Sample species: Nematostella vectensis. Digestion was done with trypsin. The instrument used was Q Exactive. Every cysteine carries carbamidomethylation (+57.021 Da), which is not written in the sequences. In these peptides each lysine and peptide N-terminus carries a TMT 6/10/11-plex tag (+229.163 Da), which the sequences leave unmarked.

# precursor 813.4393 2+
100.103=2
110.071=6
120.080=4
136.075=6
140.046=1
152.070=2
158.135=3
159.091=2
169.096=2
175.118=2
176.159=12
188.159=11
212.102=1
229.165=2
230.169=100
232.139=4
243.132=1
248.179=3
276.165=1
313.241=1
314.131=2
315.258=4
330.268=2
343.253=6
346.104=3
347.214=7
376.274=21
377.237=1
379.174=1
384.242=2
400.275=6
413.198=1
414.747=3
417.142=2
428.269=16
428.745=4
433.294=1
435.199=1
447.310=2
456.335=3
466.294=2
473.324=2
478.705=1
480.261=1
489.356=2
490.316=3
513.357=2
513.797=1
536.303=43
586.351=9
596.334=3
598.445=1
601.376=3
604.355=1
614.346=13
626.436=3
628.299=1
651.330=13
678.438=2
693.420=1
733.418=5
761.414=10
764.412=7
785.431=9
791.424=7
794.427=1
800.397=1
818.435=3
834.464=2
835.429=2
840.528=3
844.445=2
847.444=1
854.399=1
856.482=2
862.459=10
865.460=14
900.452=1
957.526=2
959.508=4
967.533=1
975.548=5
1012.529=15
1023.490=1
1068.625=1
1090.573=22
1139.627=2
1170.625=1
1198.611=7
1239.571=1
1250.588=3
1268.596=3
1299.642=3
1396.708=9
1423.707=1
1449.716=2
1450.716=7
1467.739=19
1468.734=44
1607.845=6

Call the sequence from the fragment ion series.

Neutral mass 1624.864 Da (precursor m/z 813.4393, 2+).

Beginning at water plus a proton (19.018), read the y ions from the C-terminus:
y1 376.274: +357.256 = K(+229.16)
y2 536.303: +160.029 = C(+57.02)
y3 651.330: +115.027 = D
y4 764.412: +113.082 = L/I
y5 865.460: +101.048 = T
y6 1012.529: +147.069 = F
y7 1198.611: +186.082 = W
y8 1299.642: +101.031 = T
Last y ion to MH+: 326.23 = P with the terminal +229.16

The b series is read from the N-terminus and starts from a proton (1.007):
b2 428.269: +427.262 = possibly P + T, after taking off the terminal +229.16 (order not shown)
b3 614.346: +186.077 = W
b4 761.414: +147.068 = F
b5 862.459: +101.045 = T
b6 975.548: +113.089 = L/I
b7 1090.573: +115.025 = D
The gap from the last b ion to the whole peptide (MH+, less water) is 517.29, which corresponds to possibly C(+57.02) + K(+229.16) (order not shown)

Match: PTWFTIDCK, calculated mass 1624.869 Da. Telling L from I takes more than these masses.

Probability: 0.99
Fragment assignments:
| m/z | ion |
|---|---|
| 230.169 | tag ion |
| 536.303 | y2 |
| 1090.573 | b7 |
| 376.274 | y1 |
| 428.269 | b2 |
| 1012.529 | y6 |
| 865.460 | y5 |
| 614.346 | b3 |
| 651.330 | y3 |
| 862.459 | b5 |
| 761.414 | b4 |
| 586.351 | a3 |
| 1198.611 | y7 |
| 764.412 | y4 |
| 400.275 | a2 |
| 975.548 | b6 |
| 733.418 | a4 |
| 120.080 | immonium F |
| 596.334 | b3-H2O |
| 1299.642 | y8 |
| 957.526 | b6-H2O |
| 159.091 | immonium W |
| 834.464 | a5 |
| 844.445 | b5-H2O |
| 847.444 | y5-H2O |
| 435.199 | TWF internal |